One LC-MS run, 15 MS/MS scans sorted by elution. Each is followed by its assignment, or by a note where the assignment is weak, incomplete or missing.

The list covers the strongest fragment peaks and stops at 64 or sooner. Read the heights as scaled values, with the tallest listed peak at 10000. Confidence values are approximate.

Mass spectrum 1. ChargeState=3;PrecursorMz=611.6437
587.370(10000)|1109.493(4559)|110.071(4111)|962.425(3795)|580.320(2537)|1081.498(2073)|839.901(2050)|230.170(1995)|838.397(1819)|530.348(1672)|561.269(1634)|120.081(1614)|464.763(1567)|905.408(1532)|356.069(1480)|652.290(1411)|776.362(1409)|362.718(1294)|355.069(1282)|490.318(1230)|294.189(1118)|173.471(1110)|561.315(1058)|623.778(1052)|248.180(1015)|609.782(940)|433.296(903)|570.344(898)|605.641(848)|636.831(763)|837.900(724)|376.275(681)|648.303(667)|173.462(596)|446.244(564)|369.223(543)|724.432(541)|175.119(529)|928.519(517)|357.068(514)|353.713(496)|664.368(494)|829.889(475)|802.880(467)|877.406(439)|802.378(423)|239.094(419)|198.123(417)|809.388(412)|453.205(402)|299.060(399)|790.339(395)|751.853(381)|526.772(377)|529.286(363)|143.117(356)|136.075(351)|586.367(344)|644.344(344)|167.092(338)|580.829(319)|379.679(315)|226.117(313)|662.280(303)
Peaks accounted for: no assignments
Possible identities: no reliable match

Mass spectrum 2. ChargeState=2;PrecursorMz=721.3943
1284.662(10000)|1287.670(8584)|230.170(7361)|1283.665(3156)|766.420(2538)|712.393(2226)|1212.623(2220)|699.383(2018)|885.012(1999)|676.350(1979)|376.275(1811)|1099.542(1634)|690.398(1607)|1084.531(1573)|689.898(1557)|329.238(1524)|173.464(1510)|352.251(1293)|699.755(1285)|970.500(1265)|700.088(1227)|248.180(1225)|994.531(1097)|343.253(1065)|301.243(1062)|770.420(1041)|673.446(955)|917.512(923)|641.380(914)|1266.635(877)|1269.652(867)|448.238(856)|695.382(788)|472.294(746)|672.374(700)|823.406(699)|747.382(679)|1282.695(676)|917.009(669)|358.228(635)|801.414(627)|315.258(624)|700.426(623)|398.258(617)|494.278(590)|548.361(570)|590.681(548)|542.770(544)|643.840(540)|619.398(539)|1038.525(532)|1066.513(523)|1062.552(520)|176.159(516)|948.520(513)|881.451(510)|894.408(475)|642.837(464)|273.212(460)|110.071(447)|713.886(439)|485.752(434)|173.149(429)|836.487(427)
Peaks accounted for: y_1 376.275, y_3 548.361, y_4 619.398, y_5 770.420, y_7 970.500, y_7^2 485.752, y_8 1099.542, b_1 343.253, b_2 472.294, b_4 672.374, b_5 823.406, b_8 1066.513, y_6-H2O 881.451, a_1 315.258, a_8 1038.525, p-H2O^2 712.393, cleaved tag 230.170
Possible identities:
- [TMT6plex]-LEAEEATAK[TMT6plex] with a sodium ion in place of a proton (+21.982 Da) (unlocalised)	0.90
Protein match: Putative tropomyosin protein (CTHT_0027890, G0S7E8)
Organism: Chaetomium thermophilum

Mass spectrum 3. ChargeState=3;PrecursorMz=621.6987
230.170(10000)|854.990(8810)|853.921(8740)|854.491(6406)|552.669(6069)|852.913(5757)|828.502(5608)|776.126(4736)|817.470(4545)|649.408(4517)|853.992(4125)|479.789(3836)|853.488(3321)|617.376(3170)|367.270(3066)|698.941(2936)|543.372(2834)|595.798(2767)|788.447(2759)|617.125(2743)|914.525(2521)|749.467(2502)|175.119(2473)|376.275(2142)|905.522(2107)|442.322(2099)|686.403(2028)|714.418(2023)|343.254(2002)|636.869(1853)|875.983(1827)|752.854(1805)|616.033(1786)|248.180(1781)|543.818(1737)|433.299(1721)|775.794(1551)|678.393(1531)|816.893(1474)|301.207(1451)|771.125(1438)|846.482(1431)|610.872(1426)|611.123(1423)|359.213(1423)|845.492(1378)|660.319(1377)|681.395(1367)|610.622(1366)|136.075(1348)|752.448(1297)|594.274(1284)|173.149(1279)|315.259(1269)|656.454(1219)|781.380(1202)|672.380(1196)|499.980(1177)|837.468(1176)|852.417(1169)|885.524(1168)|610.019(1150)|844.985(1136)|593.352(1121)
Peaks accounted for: y_1 175.119, y_6 678.393, y_8 905.522, b_1 301.207, b_4^2 479.789, b_5^2 543.818, b_6^2 593.352, b_7^2 636.869, b_8^2 686.403, b_10^2 788.447, b_11^2 844.985, cleaved tag 230.170, b_11^2 iso1 845.492
Possible identities:
- [TMT6plex]-AQK[TMT6plex]D[Carbamidomethyl]QVSVFGLR	0.40
- none of these	0.60

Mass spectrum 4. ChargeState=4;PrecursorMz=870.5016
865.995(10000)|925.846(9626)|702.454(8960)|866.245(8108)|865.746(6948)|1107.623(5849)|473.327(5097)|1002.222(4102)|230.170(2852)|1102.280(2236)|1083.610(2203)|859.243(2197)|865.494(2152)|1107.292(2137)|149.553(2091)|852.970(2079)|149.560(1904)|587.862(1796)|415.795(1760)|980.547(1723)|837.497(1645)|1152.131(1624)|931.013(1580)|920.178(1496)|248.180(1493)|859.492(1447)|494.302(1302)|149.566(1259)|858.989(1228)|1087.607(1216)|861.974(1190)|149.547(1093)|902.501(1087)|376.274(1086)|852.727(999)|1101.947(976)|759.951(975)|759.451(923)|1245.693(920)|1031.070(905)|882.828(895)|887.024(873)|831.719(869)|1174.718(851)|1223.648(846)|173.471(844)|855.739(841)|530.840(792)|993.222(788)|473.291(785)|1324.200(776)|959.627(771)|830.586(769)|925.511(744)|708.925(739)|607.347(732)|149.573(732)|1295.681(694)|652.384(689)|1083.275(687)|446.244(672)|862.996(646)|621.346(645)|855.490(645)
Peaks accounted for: y_1 376.274, y_2 473.327, y_3 830.586, y_3^2 415.795, y_4 959.627, y_5^2 530.840, y_6 1174.718, y_6^2 587.862, y_7^2 652.384, y_8^2 708.925, y_9^2 759.451, y_11^2 837.497, y_12^2 887.024, y_18^2 1245.693, y_19^3 882.828, y_20^3 925.846, b_2 702.454, b_4^2 494.302, b_6^2 607.347, b_10^2 852.970, b_11^2 902.501, b_12^2 931.013, b_13^2 980.547, b_14^2 1031.070, b_15^2 1087.607, b_16^2 1152.131, b_19^2 1324.200, b_20^3 1002.222, p-H2O^4 865.494, p-NH3^4 865.746, cleaved tag 230.170, y_9^2 iso1 759.951, p-NH3^4 iso1 865.995, p-NH3^4 iso2 866.245
Possible identities:
- [TMT6plex]-K[TMT6plex]DERPELSYQVGVTLENTEK[TMT6plex]PK[TMT6plex] picked at isotope +2	0.99
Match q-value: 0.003
Protein match: Isopenicillin N synthase-like Fe(2+) 2OG dioxygenase domain-containing protein (CTHT_0021570, G0S3K4)
Organism: Chaetomium thermophilum

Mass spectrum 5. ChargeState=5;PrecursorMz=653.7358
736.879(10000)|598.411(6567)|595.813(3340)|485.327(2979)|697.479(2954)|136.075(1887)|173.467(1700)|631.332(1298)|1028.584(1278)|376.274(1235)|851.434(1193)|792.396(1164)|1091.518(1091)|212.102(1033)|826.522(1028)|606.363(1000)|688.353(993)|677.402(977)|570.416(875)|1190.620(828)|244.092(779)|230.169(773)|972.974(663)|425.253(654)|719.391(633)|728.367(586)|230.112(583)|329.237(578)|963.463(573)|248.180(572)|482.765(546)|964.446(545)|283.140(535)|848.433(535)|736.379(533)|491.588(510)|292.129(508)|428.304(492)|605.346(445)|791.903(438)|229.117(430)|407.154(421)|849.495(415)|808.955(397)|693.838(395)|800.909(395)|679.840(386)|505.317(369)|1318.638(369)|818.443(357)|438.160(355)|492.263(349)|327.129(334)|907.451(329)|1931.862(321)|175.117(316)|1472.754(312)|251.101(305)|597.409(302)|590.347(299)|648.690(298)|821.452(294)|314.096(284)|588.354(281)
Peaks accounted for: y_1 175.117, y_5 849.495, y_5^2 425.253, y_6^2 482.765, y_8 1190.620, y_8^2 595.813, y_9^2 631.332, y_10^2 688.353, y_11 1472.754, y_11^2 736.879, y_11^3 491.588, y_12^2 800.909, y_13^2 851.434, y_15^2 972.974, b_1 329.237, b_2 428.304, b_3 485.327, b_4 598.411, b_5 697.479, b_6 826.522, b_8 1028.584, y_10-NH3^2 679.840, y_11-NH3^2 728.367, y_12-H2O^2 791.903, y_12-NH3^2 792.396, a_4 570.416, internal PN 212.102, internal VE 229.117, internal QT 230.112, internal QD 244.092, internal PNA 283.140, internal YQ 292.129, internal DYQ 407.154, immonium Y 136.075, cleaved tag 230.169
Possible identities:
- [TMT6plex]-VVGIVESDYQDQTQPNAPEDETSK[TMT6plex]R picked at isotope +1	0.98
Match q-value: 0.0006
Protein match: Acetyl-CoA hydrolase (CTHT_0015140, G0S1X1)
Organism: Chaetomium thermophilum

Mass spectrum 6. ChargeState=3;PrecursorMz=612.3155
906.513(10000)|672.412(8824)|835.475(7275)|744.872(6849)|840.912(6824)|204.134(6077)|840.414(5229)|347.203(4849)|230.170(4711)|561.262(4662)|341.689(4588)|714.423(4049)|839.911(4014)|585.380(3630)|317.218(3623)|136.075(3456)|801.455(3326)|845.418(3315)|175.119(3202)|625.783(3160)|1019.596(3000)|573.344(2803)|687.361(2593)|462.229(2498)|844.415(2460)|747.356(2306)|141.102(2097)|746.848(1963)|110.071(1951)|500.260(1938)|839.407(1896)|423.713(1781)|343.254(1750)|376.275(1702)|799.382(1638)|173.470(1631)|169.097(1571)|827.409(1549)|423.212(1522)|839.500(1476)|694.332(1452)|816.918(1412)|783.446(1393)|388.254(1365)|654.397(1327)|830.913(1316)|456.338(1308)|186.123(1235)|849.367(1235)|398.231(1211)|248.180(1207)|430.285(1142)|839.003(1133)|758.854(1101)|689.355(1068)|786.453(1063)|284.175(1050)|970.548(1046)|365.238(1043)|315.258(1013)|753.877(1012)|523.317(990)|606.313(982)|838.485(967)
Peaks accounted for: no assignments
Possible identities: not identified

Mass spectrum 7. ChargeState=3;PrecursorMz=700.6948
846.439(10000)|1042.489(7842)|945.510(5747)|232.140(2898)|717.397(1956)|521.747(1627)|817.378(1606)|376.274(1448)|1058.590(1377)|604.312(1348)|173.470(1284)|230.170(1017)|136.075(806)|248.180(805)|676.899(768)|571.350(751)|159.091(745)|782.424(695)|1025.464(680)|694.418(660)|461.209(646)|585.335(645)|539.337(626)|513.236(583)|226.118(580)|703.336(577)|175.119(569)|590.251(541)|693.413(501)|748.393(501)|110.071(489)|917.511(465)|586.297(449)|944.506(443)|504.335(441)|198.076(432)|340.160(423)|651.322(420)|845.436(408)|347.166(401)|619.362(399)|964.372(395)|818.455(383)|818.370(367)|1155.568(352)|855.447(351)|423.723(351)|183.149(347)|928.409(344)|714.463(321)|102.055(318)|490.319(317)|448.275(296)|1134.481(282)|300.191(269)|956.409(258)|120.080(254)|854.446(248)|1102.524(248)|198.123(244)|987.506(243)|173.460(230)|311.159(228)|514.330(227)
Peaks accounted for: y_1 175.119, y_2 232.140, y_3 347.166, y_4 461.209, y_5 590.251, y_6 703.336, y_7 817.378, y_9 1042.489, y_9^2 521.747, y_10 1155.568, b_4 604.312, b_5 717.397, b_6 846.439, b_7 945.510, b_8 1058.590, y_8-NH3 928.409, y_9-NH3 1025.464, y_9-NH3^2 513.236, b_4-H2O 586.297, a_7 917.511, internal PQ-CO 198.123, internal PQ 226.118, internal PQN 340.160, immonium E 102.055, cleaved tag 230.170
Possible identities:
- [TMT6plex]-EASSLEVIPQNLENN[Deamidated]GR	0.99
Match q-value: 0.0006
Protein match: Uncharacterized protein (CTHT_0012200, G0S135)
Organism: Chaetomium thermophilum

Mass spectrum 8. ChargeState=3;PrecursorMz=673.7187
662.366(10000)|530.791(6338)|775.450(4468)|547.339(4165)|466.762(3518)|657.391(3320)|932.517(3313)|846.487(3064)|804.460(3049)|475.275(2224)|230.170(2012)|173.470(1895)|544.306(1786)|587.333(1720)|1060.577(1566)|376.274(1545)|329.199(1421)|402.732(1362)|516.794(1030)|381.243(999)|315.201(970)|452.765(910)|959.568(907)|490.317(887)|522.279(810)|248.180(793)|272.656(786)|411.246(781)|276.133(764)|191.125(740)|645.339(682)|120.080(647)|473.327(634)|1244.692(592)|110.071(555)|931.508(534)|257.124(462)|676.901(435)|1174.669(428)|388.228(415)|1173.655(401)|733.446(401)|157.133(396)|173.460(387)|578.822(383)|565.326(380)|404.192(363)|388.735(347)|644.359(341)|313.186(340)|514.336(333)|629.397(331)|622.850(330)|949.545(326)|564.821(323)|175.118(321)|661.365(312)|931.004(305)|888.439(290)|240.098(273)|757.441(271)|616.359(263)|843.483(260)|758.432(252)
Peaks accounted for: no assignments
Possible identities: none found

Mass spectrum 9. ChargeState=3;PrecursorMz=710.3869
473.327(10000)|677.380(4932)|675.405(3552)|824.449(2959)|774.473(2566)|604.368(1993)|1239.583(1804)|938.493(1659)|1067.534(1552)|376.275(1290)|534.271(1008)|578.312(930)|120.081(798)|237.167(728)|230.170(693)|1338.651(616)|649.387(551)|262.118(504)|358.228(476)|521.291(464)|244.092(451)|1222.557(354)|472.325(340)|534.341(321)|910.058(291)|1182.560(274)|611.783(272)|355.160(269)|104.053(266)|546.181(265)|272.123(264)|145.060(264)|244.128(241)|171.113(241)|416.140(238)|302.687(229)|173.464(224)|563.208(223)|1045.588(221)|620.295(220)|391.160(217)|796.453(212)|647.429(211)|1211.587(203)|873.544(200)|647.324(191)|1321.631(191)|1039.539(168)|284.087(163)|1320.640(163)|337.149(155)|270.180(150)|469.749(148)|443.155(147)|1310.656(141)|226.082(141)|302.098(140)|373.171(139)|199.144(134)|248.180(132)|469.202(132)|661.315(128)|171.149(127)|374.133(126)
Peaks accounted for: y_1 376.275, y_2 473.327, y_2^2 237.167, b_1 358.228, b_2 521.291, b_3 578.312, b_4 677.380, b_5 824.449, b_6 938.493, b_7 1067.534, b_8 1182.560, b_9 1239.583, b_10 1338.651, b_9-NH3 1222.557, b_10-H2O 1320.640, b_10-NH3 1321.631, a_4 649.387, a_5 796.453, a_7 1039.539, a_9 1211.587, a_10 1310.656, internal VA 171.113, internal VV-CO 171.149, internal VV 199.144, internal NE-H2O 226.082, internal NE 244.092, internal FN 262.118, internal VVA 270.180, internal N[Deamidated]GV 272.123, internal EN[Deamidated]G-H2O 284.087, internal EN[Deamidated]G 302.098, internal FNE 391.160, internal NEN[Deamidated]G 416.140, immonium M 104.053, immonium F 120.081, cleaved tag 230.170
Possible identities:
- [TMT6plex]-QYGVFNEN[Deamidated]GVVAM[Oxidation]PK[TMT6plex] picked at isotope +1	0.90
Protein match: Alcohol dehydrogenase-like protein (CTHT_0049370, G0SB93)
Organism: Chaetomium thermophilum

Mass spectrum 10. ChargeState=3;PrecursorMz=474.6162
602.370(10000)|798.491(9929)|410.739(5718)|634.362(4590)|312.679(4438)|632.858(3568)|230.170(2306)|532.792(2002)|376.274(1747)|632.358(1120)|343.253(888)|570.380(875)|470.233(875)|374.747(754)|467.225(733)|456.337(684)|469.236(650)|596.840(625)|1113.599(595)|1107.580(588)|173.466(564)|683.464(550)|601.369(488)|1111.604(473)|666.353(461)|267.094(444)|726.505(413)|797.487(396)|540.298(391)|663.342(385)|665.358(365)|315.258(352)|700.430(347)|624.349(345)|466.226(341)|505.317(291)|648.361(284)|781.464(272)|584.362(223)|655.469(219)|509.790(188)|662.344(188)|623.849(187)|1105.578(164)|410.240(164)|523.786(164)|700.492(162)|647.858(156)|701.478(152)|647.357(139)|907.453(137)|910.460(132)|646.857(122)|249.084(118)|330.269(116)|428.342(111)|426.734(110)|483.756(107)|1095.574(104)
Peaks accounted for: no assignments
Possible identities: no peptide assigned

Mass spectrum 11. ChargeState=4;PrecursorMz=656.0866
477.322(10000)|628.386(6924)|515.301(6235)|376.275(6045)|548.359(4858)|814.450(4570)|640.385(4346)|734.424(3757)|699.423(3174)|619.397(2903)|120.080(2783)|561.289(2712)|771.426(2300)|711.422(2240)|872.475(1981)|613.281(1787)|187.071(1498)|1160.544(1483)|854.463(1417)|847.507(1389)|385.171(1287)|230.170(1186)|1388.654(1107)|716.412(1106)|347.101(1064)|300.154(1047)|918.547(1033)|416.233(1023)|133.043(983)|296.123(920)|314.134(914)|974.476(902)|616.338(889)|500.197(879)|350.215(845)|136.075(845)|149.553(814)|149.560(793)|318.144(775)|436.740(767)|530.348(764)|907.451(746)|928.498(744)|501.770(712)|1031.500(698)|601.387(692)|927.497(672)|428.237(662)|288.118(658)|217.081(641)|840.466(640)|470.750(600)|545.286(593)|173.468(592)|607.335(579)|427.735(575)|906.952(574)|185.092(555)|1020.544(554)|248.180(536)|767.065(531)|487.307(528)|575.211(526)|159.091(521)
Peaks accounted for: y_1 376.275, y_2 477.322, y_3 548.359, y_4 619.397, y_5 734.424, y_6 847.507, y_7 918.547, y_10^2 616.338, b_2 416.233, b_3 515.301, b_4 628.386, b_5 699.423, b_6 814.450, b_7 974.476, b_8 1031.500, b_9 1160.544, b_11 1388.654, y_3-H2O 530.348, y_4-H2O 601.387, y_5-H2O 716.412, y_10-H2O^2 607.335, a_3 487.307, internal PS 185.092, internal AD 187.071, internal SE 217.081, internal SEA 288.118, internal PSE-H2O 296.123, internal IAD 300.154, internal PSE 314.134, internal ADC[Carbamidomethyl] 347.101, internal PSEA 385.171, internal PSEALD 613.281, immonium C(cam) 133.043, cleaved tag 230.170
Possible identities:
- [TMT6plex]-DAVIADC[Carbamidomethyl]GELDPSEALDAATK[TMT6plex] picked at isotope +2	0.99
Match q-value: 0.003
Protein match: peptidylprolyl isomerase (CTHT_0046150, G0S9J9)
Organism: Chaetomium thermophilum

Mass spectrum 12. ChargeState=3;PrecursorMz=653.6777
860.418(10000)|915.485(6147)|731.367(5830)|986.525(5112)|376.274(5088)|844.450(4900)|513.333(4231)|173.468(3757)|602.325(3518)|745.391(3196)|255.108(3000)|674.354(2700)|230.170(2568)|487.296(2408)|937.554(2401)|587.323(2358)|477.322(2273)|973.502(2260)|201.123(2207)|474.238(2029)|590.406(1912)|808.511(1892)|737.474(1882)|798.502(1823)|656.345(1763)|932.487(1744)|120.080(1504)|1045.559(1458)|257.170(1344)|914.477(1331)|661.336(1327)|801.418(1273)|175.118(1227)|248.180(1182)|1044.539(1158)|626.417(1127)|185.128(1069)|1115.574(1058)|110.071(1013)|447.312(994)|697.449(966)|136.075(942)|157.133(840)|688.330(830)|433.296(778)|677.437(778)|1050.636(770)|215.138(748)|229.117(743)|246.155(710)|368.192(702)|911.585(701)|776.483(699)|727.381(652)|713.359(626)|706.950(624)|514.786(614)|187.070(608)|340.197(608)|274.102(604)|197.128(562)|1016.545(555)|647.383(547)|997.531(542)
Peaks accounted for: y_1 175.118, y_2 246.155, y_4 487.296, y_5 602.325, y_6 731.367, y_7 844.450, y_8 915.485, y_9 986.525, b_2 474.238, b_3 587.323, b_4 674.354, b_5 745.391, b_6 860.418, b_7 973.502, b_8 1044.539, b_9 1115.574, y_6-H2O 713.359, b_4-H2O 656.345, b_5-H2O 727.381, a_8 1016.545, internal LA-CO 157.133, internal LA 185.128, internal AN[Deamidated] 187.070, internal IS 201.123, internal DI 229.117, internal SAN[Deamidated] 274.102, cleaved tag 230.170
Possible identities:
- [TMT6plex]-EDISAN[Deamidated]LAALEDLQAR	0.99
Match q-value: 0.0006
Protein match: Urease accessory protein ureG-like protein (CTHT_0002190, G0RZ97)
Organism: Chaetomium thermophilum

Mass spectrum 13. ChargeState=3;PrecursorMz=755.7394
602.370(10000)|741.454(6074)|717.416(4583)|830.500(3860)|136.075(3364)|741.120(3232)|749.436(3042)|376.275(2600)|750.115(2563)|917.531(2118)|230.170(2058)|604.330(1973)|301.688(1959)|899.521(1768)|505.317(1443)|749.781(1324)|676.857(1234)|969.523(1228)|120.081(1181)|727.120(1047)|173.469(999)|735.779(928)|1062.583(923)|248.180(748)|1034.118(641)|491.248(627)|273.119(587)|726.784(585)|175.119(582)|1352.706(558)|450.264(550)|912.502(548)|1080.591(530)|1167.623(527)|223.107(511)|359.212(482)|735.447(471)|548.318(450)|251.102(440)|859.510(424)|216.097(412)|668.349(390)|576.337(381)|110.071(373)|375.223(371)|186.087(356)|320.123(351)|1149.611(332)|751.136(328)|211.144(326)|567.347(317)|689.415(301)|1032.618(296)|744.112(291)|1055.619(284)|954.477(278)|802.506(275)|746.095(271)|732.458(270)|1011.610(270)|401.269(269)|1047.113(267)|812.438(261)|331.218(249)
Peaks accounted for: y_1 376.275, y_2 505.317, y_3 602.370, y_3^2 301.688, y_4 749.436, y_4^2 375.223, y_5 912.502, y_6 969.523, b_1 331.218, b_2 491.248, b_3 604.330, b_4 717.416, b_5 830.500, b_6 917.531, b_7 1080.591, b_8 1167.623, b_10 1352.706, b_6-H2O 899.521, b_7-H2O 1062.583, b_8-H2O 1149.611, a_3 576.337, a_5 802.506, internal QG 186.087, internal SQ 216.097, internal SY-CO 223.107, internal SY 251.102, internal SQG 273.119, immonium F 120.081, immonium Y 136.075, cleaved tag 230.170
Possible identities:
- [TMT6plex]-TC[Carbamidomethyl]LLISYSQGYFPEK[TMT6plex] picked at isotope +1	0.99
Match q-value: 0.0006
Protein match: Uncharacterized protein (CTHT_0006440, G0RYE8)
Organism: Chaetomium thermophilum

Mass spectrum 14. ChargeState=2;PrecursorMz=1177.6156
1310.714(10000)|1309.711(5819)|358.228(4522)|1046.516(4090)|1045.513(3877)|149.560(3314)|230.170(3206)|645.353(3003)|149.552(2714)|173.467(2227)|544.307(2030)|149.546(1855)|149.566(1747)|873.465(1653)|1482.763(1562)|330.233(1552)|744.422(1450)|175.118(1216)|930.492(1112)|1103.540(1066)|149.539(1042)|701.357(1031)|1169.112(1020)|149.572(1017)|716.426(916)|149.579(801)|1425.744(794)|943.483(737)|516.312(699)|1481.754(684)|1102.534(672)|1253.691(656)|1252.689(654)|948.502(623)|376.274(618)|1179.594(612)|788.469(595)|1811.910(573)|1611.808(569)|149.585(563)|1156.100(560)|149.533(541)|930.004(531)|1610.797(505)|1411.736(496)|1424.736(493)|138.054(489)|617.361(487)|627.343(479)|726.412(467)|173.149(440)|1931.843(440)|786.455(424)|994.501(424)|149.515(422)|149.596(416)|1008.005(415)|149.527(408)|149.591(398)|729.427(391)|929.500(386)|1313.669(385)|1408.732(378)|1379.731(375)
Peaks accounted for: y_1 175.118, y_5 701.357, y_7 943.483, y_10 1252.689, y_11 1309.711, y_12 1424.736, y_13 1481.754, y_14 1610.797, b_1 358.228, b_2 544.307, b_3 645.353, b_4 744.422, b_5 873.465, b_6 930.492, b_7 1045.513, b_8 1102.534, b_11 1411.736, b_3-H2O 627.343, b_4-H2O 726.412, a_1 330.233, a_2 516.312, a_3 617.361, a_4 716.426, cleaved tag 230.170, b_7 iso1 1046.516, y_10 iso1 1253.691, y_12 iso1 1425.744, y_14 iso1 1611.808
Possible identities:
- [TMT6plex]-QWTVEGN[Deamidated]GPLVLEYVTYR	0.99
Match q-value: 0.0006
Protein match: Pyruvate dehydrogenase E1 component subunit alpha, mitochondrial (CTHT_0069820, G0SHF3)
Organism: Chaetomium thermophilum

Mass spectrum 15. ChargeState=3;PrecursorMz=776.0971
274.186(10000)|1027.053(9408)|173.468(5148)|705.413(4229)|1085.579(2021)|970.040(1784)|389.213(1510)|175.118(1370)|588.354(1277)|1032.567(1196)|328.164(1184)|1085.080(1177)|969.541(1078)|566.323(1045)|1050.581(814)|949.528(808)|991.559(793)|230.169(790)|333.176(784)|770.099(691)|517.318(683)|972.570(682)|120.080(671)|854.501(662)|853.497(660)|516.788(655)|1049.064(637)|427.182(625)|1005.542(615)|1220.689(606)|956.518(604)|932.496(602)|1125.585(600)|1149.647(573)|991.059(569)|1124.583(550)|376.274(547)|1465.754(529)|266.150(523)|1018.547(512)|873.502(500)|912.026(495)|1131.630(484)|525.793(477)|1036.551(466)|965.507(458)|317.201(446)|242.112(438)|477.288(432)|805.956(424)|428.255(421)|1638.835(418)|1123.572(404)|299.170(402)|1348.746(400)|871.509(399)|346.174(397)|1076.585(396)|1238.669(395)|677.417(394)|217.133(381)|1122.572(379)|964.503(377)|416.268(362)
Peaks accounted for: no assignments
Possible identities: no confident match

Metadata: Sample source (organism): Thermochaetoides thermophila. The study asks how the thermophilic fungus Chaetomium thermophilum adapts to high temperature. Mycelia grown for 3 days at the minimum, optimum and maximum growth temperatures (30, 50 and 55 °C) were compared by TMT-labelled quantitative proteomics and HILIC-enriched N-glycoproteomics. Sample details: strain: CGMCC 3.17990; material: mycelium; medium: CCM medium; time: 3 days growth; temperature: 30, 50 and 55 °C mixed in one TMT set; fraction: 3. Peptides were generated by digestion with trypsin. Instrument = Q Exactive Plus; fragmentation = HCD.